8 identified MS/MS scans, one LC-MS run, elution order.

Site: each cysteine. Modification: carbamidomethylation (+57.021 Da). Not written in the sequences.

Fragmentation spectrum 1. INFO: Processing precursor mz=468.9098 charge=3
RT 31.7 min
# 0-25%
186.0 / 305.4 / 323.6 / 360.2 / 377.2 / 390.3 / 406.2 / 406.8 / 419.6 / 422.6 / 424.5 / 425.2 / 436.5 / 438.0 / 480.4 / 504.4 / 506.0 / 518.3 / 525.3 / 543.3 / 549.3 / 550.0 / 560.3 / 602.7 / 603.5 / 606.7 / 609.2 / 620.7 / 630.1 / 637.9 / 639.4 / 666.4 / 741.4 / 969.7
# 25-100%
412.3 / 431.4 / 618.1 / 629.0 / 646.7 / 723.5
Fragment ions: 412.3 -> y10^3+ | 431.4 -> y11^3+ | 525.3 -> y4 | 549.3 -> y9^2+ | 618.1 -> y10^2+ | 620.7 -> b11-H2O^2+ | 646.7 -> y11^2+ | 741.4 -> y6 | 969.7 -> y8
What it could be:
* IGHKVESESYQK, probability 0.99
Chemical formula: C61H97N17O21; Protein match: Enolase-phosphatase E1 (ENOPH1, Q0VD27); Protein positions: 184-195

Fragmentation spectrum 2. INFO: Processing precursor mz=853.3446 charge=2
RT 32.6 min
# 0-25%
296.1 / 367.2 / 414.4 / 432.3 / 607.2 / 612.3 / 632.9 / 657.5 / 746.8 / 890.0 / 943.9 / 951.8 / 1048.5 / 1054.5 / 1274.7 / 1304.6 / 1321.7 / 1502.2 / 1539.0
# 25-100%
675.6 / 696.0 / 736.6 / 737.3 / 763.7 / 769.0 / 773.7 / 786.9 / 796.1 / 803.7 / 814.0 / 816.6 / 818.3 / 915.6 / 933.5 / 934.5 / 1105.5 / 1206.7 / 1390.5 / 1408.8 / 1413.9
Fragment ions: 367.2 -> b4-H2O | 414.4 -> y3-H2O | 432.3 -> y3 | 657.5 -> y5-H2O | 675.6 -> y5 | 773.7 -> b8 | 818.3 -> y14^2+ | 915.6 -> y7-H2O | 933.5 -> y7 | 934.5 -> y7 iso1 | 1048.5 -> y8 | 1105.5 -> y9 | 1206.7 -> y10 | 1274.7 -> b12 | 1304.6 -> y11-NH3 | 1321.7 -> y11 | 1408.8 -> y12
What it could be:
* APESDTGDEEQDQER, probability 0.99
Chemical formula: C65H100N20O34; Protein match: Erythrocyte membrane protein band 4.1 like 1 (EPB41L1, A0A3Q1MGI4); Protein positions: 599-613

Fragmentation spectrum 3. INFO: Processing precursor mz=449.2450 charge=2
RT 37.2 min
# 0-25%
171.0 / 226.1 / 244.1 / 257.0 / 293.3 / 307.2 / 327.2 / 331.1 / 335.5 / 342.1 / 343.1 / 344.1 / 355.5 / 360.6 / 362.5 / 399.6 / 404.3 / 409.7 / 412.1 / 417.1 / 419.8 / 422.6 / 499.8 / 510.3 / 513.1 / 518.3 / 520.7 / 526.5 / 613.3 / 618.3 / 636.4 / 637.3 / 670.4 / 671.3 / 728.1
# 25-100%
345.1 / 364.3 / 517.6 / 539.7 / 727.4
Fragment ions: 171.0 -> b2 | 226.1 -> y2-H2O | 244.1 -> y2 | 257.0 -> a4 | 307.2 -> y6^2+ | 331.1 -> y3 | 335.5 -> y7^2+ | 364.3 -> y8^2+ | 510.3 -> b6 | 613.3 -> y6 | 670.4 -> y7 | 727.4 -> y8
What it could be:
* GLGGPQGSPK, probability 0.99
Chemical formula: C38H64N12O13; Protein match: IQ motif and Sec7 domain ArfGEF 1 (IQSEC1, A0AAA9TXB2); Protein positions: 537-546

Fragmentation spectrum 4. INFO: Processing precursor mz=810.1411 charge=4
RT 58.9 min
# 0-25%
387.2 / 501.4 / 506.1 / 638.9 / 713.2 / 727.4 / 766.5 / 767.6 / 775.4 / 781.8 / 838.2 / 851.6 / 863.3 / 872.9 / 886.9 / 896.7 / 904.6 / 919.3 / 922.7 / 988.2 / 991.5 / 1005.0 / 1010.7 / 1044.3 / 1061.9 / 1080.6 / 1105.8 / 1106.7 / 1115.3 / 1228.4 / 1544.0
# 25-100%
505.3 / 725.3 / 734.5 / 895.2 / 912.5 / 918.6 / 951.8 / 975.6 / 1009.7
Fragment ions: 387.2 -> b4 | 505.3 -> y10^2+ | 713.2 -> y22^3+ | 725.3 -> b8-H2O or y15^2+ | 727.4 -> y6 | 766.5 -> y7-H2O or y16-H2O^2+ | 775.4 -> y16^2+ | 851.6 -> y26^3+ | 912.5 -> y9 | 918.6 -> y28^3+ | 991.5 -> y10-H2O | 1005.0 -> y21^2+ | 1009.7 -> y10 | 1010.7 -> y10 iso1 | 1044.3 -> b21^2+ | 1080.6 -> y11 | 1115.3 -> b23^2+
What it could be:
* DEAAVAEGTEKKEGEGSTPAEAAPGAGPKPEEK, probability 0.90
Chemical formula: C135H217N37O55; Protein match: Neuromodulin (GAP43, P06836); Protein positions: 70-102

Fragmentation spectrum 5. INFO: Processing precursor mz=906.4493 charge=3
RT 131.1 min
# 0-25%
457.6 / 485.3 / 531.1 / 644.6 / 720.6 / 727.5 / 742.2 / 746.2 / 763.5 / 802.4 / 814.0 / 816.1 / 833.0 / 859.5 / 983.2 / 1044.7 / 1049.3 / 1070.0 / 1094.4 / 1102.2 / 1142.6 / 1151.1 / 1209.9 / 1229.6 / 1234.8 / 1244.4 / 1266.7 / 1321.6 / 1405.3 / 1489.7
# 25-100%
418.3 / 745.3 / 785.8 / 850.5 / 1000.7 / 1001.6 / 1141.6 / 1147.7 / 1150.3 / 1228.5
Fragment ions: 418.3 -> y4 | 457.6 -> y9^2+ | 644.6 -> y6 | 745.3 -> y15^2+ | 785.8 -> b16^2+ | 802.4 -> y16^2+ | 850.5 -> b17-H2O^2+ | 859.5 -> b17^2+ | 1000.7 -> y10 or y20^2+ | 1094.4 -> b22^2+ | 1141.6 -> b23-H2O^2+ | 1147.7 -> y11 | 1150.3 -> y23-H2O^2+ or b23^2+ | 1209.9 -> y24^2+ | 1228.5 -> b12 | 1229.6 -> b12 iso1 | 1234.8 -> y12 | 1321.6 -> y13 | 1489.7 -> y15
What it could be:
* ADITDDSPDGKLPASSFSPTALLGEGR, probability 0.99
Chemical formula: C116H185N31O44; Protein match: Microtubule associated protein 1A (MAP1A, A0A3Q1M9Z4); Protein positions: 1509-1535

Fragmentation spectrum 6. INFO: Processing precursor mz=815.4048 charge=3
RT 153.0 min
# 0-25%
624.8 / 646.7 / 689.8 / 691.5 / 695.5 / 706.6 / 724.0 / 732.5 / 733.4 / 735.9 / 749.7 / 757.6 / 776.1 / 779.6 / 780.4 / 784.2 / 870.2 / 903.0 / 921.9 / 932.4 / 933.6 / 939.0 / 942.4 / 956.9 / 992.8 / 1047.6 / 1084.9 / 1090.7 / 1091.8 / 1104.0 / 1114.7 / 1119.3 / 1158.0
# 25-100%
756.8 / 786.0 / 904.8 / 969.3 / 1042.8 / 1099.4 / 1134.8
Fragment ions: 735.9 -> b13-H2O^2+ | 756.8 -> b20^3+ | 784.2 -> y7 | 904.8 -> b16^2+ | 956.9 -> y17^2+ | 969.3 -> b17^2+ | 992.8 -> y18^2+ | 1042.8 -> b18^2+ or y19^2+ | 1099.4 -> b19^2+ or y20^2+ | 1134.8 -> b20^2+
What it could be:
* MDLTAKELAEEKETAFEFLASA, probability 0.90
Chemical formula: C108H170N24O38S; Protein match: Malate dehydrogenase, cytoplasmic (MDH1, Q3T145); Protein positions: 313-334

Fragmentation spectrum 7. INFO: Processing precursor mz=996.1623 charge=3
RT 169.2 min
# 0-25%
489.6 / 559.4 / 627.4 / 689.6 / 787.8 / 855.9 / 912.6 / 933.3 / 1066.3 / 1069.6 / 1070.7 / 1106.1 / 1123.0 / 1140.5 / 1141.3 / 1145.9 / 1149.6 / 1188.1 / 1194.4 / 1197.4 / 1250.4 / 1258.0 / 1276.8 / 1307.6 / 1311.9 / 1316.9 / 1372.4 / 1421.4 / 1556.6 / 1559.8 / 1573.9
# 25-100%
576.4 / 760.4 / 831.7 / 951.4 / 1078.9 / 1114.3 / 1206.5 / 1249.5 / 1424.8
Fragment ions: 489.6 -> y4 | 559.4 -> y5-NH3 | 576.4 -> y5 | 689.6 -> y6 | 760.4 -> y7 | 787.8 -> y15^2+ | 831.7 -> y8 | 855.9 -> b17-H2O^2+ | 912.6 -> y9-H2O or b18-H2O^2+ | 1066.3 -> y20^2+ | 1069.6 -> b21-H2O^2+ | 1078.9 -> b21^2+ | 1114.3 -> b22^2+ | 1123.0 -> y21^2+ | 1145.9 -> y11 | 1149.6 -> b23^2+ | 1197.4 -> b24-H2O^2+ | 1206.5 -> b24^2+ | 1249.5 -> b25^2+ | 1573.9 -> y15
What it could be:
* SYSSSSGSLMPSLESLDLSQVAAISNDLK, probability 0.90
Chemical formula: C126H208N32O49S; Protein match: Neurofilament light polypeptide (NEFL, P02548); Protein positions: 56-84

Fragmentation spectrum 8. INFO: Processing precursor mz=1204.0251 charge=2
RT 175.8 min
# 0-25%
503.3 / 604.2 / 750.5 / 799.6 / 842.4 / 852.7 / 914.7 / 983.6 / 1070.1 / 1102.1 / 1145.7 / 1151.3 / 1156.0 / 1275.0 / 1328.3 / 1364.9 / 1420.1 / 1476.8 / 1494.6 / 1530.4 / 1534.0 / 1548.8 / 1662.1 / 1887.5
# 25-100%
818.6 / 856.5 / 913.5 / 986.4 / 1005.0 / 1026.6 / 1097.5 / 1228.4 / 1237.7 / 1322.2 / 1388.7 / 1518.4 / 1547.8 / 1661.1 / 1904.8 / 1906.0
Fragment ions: 503.3 -> b5 | 799.6 -> y7 | 842.4 -> b8-H2O | 856.5 -> y8 | 913.5 -> y9 | 914.7 -> y9 iso1 | 1026.6 -> y10 | 1097.5 -> y11 | 1228.4 -> y12 | 1476.8 -> b14-H2O | 1494.6 -> b14 | 1534.0 -> b15-H2O | 1547.8 -> y15 | 1548.8 -> y15 iso1 | 1661.1 -> y16 | 1662.1 -> y16 iso1 | 1904.8 -> y18 | 1906.0 -> y18 iso1
What it could be:
* TGQTDPFLGMMMALGGGMDFDSK, probability 0.90
Chemical formula: C102H159N25O34S4; Protein match: NAD-dependent protein deacetylase sirtuin-2 (SIRT2, F6QK60); Protein positions: 357-379

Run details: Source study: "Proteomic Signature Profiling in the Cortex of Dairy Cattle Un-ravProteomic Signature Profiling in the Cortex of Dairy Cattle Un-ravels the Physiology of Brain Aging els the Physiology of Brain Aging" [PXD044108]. The biological source of the sample is Bos taurus. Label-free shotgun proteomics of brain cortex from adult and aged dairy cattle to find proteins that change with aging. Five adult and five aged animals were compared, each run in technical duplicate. Experimental condition: material: brain cortex; health: healthy; treatment: adult (7-12 years). The digestion used trypsin. The fragmentation method was CID, and the measurements were made on LTQ Orbitrap. Expect fragment mass errors of up to 0.5 m/z.